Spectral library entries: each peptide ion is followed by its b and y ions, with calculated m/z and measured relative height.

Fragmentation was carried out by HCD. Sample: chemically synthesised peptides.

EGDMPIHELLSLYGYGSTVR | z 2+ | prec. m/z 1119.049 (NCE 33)
175.119, Intensität 38 (y1) | 274.187, Intensität 5 (y2) | 302.098, Intensität 54 (b3) | 375.235, Intensität 6 (y3) | 433.139, Intensität 15 (b4) | 462.267, Intensität 6 (y4) |
519.289, Intensität 18 (y5) | 530.192, Intensität 26 (b5) | 643.276, Intensität 6 (b6) | 682.352, Intensität 12 (y6) | 739.373, Intensität 38 (y7) | 780.334, Intensität 31 (b7) |
797.915, Intensität 19 (y14^2) | 902.437, Intensität 55 (y8) | 902.983, Intensität 7 (y16^2) | 909.377, Intensität 37 (b8) | 968.503, Intensität 6 (y17^2) | 1015.521, Intensität 31 (y9) |
1022.461, Intensität 18 (b9) | 1102.553, Intensität 100 (y10) | 1135.545, Intensität 12 (b10) | 1215.637, Intensität 72 (y11) | 1328.721, Intensität 74 (y12) | 1457.763, Intensität 68 (y13) |
1594.822, Intensität 38 (y14) | 1707.906, Intensität 6 (y15) | 1804.959, Intensität 5 (y16)

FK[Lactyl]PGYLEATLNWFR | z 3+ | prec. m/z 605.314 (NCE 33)
175.119, Intensität 39 (y1) | 322.187, Intensität 12 (y2) | 348.192, Intensität 54 (b2) | 389.710, Intensität 7 (b6^2) | 502.266, Intensität 8 (b4) | 508.267, Intensität 23 (y3) |
622.310, Intensität 100 (y4) | 665.329, Intensität 43 (b5) | 735.394, Intensität 57 (y5) | 778.413, Intensität 36 (b6) | 836.441, Intensität 55 (y6) | 907.478, Intensität 61 (y7) |
978.493, Intensität 5 (b8) | 1036.521, Intensität 29 (y8) | 1149.605, Intensität 7 (y9)

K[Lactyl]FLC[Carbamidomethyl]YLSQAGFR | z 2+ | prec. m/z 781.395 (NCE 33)
175.119, Intensität 34 (y1) | 348.192, Intensität 84 (b2) | 379.209, Intensität 16 (y3) | 450.246, Intensität 23 (y4) | 461.276, Intensität 71 (b3) | 578.305, Intensität 22 (y5) |
665.337, Intensität 94 (y6) | 778.421, Intensität 77 (y7) | 941.484, Intensität 100 (y8)

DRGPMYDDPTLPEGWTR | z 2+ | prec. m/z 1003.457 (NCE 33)
175.119, Intensität 18 (y1) | 272.135, Intensität 7 (b2) | 276.167, Intensität 1 (y2) | 462.246, Intensität 8 (y3) | 519.267, Intensität 18 (y4) | 557.250, Intensität 2 (b5) |
720.313, Intensität 5 (b6) | 745.363, Intensität 11 (y6) | 835.340, Intensität 34 (b7) | 858.447, Intensität 3 (y7) | 945.944, Intensität 18 (y16^2) | 950.367, Intensität 75 (b8) |
959.495, Intensität 2 (y8) | 1056.547, Intensität 100 (y9) | 1148.468, Intensität 2 (b10) | 1171.574, Intensität 14 (y10) | 1261.552, Intensität 7 (b11) | 1286.601, Intensität 4 (y11) |
1449.664, Intensität 4 (y12) | 1487.647, Intensität 5 (b13) | 1734.779, Intensität 3 (y15)